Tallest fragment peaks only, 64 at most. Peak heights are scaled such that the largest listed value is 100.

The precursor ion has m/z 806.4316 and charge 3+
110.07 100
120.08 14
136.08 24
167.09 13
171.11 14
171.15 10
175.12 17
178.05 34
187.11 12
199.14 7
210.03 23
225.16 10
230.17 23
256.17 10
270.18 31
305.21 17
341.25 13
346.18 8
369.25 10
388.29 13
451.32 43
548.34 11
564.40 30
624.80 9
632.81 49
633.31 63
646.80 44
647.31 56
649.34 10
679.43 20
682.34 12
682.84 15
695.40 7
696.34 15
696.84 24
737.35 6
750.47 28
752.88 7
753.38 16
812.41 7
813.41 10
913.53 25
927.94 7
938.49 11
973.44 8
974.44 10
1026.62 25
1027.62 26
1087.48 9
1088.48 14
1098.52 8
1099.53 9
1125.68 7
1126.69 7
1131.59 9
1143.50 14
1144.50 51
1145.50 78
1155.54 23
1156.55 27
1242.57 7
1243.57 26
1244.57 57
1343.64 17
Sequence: DK(+304.21)FNEC(+57.02)GHVLYADIK(+304.21)
P(correct): 99%
Mods: a TMTpro tag on K2, carbamidomethylation on C6 and a TMTpro tag on K15 | Formula: C96[13C]14H171N23[15N]4O31S | Monoisotopic mass: 2416.2706 Da | Precursor mass error: +1.0 ppm | Intensity explained: 45% | Cleavages seen: 12 of 14 | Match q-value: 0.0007
Assignments: 110.07 -> H immonium, 120.08 -> F immonium, 136.08 -> Y immonium, 305.21 -> intact tag, 451.32 -> y1, 548.34 -> b2, 564.40 -> y2, 646.80 -> b8(2+), 647.31 -> b8(2+) M+1, 679.43 -> y3, 695.40 -> b3, 696.34 -> b9(2+), 696.84 -> b9(2+) M+1, 750.47 -> y4, 752.88 -> b10(2+), 913.53 -> y5, 938.49 -> b5, 1026.62 -> y6, 1027.62 -> y6 M+1, 1098.52 -> b6, 1099.53 -> b6 M+1, 1125.68 -> y7, 1126.69 -> y7 M+1, 1155.54 -> b7, 1156.55 -> b7 M+1

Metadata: The study's record names Acyrthosiphon pisum and Mus musculus. The sample: material: tissue membrane protein fraction (pooled TMT mix of six tissues); tmt channels: kidney, heart, brain, liver, brown adipose tissue, white adipose tissue (2 replicates each), tissue mixture; extract: SDC-ACE enriched de-palmitoylated peptides; method: TMTpro labelling, high pH RP fractionation, Orbitrap Exploris 480, HCD; fraction: high pH fraction 04. The sample was digested using trypsin. The method of fragmentation was HCD.